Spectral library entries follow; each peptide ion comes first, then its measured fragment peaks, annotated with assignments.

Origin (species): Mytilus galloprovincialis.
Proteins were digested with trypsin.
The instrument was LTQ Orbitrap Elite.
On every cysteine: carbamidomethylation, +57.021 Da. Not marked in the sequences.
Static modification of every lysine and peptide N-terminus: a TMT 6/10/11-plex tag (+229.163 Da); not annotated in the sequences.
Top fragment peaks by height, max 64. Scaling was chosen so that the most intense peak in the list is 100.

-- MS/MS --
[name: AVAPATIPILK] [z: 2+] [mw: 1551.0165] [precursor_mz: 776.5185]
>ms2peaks
110.071 = 14
136.076 = 9
169.097 = 10
175.119 = 11
183.149 = 7
211.144 = 7
230.170 = 100 <cleaved tag>
248.180 = 8
252.134 = 12 <int PAT-H2O>
253.255 = 74
255.249 = 53
255.261 = 88
257.255 = 48
259.262 = 24
259.274 = 85
270.145 = 22 <int PAT>
273.212 = 22 <a1>
298.372 = 7
301.208 = 47 <b1>
365.217 = 7
372.281 = 23 <a2>
375.464 = 7
376.276 = 23 <y1>
381.407 = 8
393.989 = 6
398.057 = 8
400.276 = 59 <b2>
413.981 = 6
416.664 = 8
424.381 = 6
427.279 = 7
471.313 = 53 <b3>
489.359 = 14 <y2>
536.991 = 7
539.062 = 7
599.085 = 7
639.399 = 8 <b5>
655.179 = 12
696.917 = 7
699.497 = 50 <y4>
712.459 = 8 <a6>
732.762 = 9
740.448 = 26 <b6>
746.474 = 7
768.433 = 9
791.988 = 8
807.530 = 8
809.523 = 8
843.262 = 7
853.532 = 20 <b7>
869.498 = 13
874.832 = 7
910.776 = 7
953.639 = 8
1145.889 = 9
1152.769 = 9
1171.762 = 9
1198.286 = 10
1223.021 = 10
1287.372 = 10
1393.810 = 13
1394.802 = 15
1416.101 = 10
1447.549 = 10
Posterior probability: 99%

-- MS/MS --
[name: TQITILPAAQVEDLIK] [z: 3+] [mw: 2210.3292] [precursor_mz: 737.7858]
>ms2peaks
136.075 = 8
141.102 = 8
143.118 = 8
157.097 = 5
169.097 = 17
171.112 = 5
183.113 = 7
200.103 = 5
228.132 = 5
230.170 = 43 <cleaved tag>
240.134 = 9 <int PAA>
251.248 = 79
253.254 = 55
255.261 = 81
259.263 = 15
272.124 = 10
287.191 = 5
344.145 = 5 <int VED>
368.192 = 5 <int PAAQ>
376.276 = 37 <y1>
451.431 = 5
459.275 = 8 <b2>
489.287 = 10
489.359 = 11 <y2>
491.303 = 8
517.282 = 52
537.314 = 6
572.358 = 9 <b3>
602.372 = 14
602.445 = 8 <y3>
606.327 = 9
629.379 = 7
630.366 = 100
655.398 = 12 <b4-H2O>
673.409 = 29 <b4>
715.457 = 6
743.450 = 94
786.490 = 40 <b5>
846.515 = 11 <y5>
856.534 = 19
899.576 = 50 <b6>
913.555 = 38
945.575 = 5 <y6>
990.862 = 6
1096.428 = 5
1127.654 = 11 <y8-NH3>
1139.719 = 5
1170.678 = 5
1196.406 = 8
1252.508 = 7
1276.908 = 7
1278.017 = 6
1294.625 = 5
1312.681 = 8
1369.814 = 6
1382.019 = 5
1392.339 = 6
1433.824 = 8
1469.067 = 5
1485.812 = 6
1487.298 = 5
1529.977 = 6
1737.908 = 7
1776.035 = 6
Posterior probability: 99%

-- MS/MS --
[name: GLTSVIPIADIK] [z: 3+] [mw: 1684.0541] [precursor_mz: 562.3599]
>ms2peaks
120.766 = 10
147.527 = 11
150.098 = 12
183.149 = 51
191.491 = 11
199.427 = 10
205.433 = 10
238.320 = 11
244.985 = 10
251.248 = 33
252.720 = 12
253.254 = 31
255.249 = 29
257.256 = 23
259.275 = 31
264.724 = 12
282.181 = 10 <int PIA>
302.984 = 10
305.323 = 12
306.103 = 10
318.724 = 11
339.993 = 11
348.505 = 12
376.276 = 11 <y1>
400.276 = 29 <b2>
408.105 = 12
489.359 = 34 <y2>
501.322 = 16 <b3>
503.859 = 14
506.518 = 13
545.163 = 12
558.683 = 14
560.360 = 23 <a4>
570.346 = 24 <b4-H2O>
581.975 = 17
588.355 = 100 <b4>
604.385 = 25 <y3>
624.463 = 14
659.431 = 16 <a5>
664.356 = 13
669.414 = 18 <b5-H2O>
675.425 = 32 <y4>
687.423 = 76 <b5>
724.164 = 18
733.363 = 19
739.314 = 13
744.920 = 12
788.507 = 21 <y5>
800.510 = 43 <b6>
826.193 = 15
874.532 = 14
885.562 = 23 <y6>
900.282 = 13
900.365 = 15
907.197 = 17
937.427 = 19
981.725 = 16
1190.348 = 27
1271.930 = 23
1323.965 = 20
1470.851 = 22
1516.845 = 22
1533.477 = 23
1644.430 = 26
Posterior probability: 99%